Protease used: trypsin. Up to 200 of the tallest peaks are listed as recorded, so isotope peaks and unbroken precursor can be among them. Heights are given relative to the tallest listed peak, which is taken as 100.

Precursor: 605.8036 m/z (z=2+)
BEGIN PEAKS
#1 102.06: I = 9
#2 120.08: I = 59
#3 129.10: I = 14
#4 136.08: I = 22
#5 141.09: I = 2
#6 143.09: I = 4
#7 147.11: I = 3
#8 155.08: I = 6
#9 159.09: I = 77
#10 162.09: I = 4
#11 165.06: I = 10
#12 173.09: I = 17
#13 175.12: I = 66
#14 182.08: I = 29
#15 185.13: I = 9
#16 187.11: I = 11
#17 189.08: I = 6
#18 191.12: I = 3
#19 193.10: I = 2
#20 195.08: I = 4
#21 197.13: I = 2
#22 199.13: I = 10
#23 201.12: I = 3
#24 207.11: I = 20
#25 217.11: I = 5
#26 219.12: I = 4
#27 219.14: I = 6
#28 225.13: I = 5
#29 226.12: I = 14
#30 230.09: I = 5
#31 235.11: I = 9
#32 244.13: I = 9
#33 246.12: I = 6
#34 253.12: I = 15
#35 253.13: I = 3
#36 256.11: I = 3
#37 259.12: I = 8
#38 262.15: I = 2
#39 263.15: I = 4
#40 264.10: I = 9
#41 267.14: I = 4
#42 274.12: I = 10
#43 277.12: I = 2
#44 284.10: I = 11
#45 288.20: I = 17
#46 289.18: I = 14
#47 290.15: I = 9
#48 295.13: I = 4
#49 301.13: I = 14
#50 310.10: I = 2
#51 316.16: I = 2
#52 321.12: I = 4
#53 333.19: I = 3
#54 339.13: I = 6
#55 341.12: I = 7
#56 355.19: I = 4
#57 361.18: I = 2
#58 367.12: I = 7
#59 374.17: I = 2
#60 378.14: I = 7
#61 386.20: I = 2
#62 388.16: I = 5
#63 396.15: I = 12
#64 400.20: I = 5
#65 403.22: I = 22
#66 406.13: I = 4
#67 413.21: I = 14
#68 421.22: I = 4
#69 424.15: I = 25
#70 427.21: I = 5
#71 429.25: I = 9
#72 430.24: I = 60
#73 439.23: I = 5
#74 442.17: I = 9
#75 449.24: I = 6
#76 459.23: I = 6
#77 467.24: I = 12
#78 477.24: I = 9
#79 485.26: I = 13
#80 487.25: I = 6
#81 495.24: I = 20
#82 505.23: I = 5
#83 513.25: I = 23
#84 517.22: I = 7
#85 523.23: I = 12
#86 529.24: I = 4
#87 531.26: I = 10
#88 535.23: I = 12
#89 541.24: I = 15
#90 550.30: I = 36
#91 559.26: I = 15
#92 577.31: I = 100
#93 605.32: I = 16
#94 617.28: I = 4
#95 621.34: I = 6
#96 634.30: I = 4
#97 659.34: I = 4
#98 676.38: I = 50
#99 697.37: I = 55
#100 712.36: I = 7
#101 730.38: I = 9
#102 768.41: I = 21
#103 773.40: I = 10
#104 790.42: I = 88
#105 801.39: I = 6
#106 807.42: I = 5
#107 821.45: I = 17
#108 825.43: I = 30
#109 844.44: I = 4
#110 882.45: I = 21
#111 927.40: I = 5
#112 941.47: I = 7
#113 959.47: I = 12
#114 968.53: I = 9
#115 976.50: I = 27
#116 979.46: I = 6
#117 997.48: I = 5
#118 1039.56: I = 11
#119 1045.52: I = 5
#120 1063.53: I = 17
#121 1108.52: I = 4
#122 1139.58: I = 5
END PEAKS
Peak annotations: 120.08 immonium F, 159.09 immonium W, 175.12 y1, 207.11 a2, 235.11 b2, 246.12 internal SW-CO, 256.11 internal SW-H2O, 262.15 y2, 274.12 internal SW, 301.13 internal WN, 316.16 y3-NH3, 333.19 y3, 388.16 internal SWN, 400.20 internal WNV, 413.21 y4-NH3, 430.24 y4, 517.22 b4-H2O, 535.23 b4, 577.31 y5, 634.30 b5, 676.38 y6, 773.40 y7-NH3, 790.42 y7, 959.47 y8-NH3, 976.50 y8, 1045.52 y9-H2O, 1063.53 y9
Assignment: FSWNVFPASR
Conf.: firm, 99%
Modifications: none | Calculated monoisotopic mass: 1209.5931 Da | Order not fixed by the main ion series: none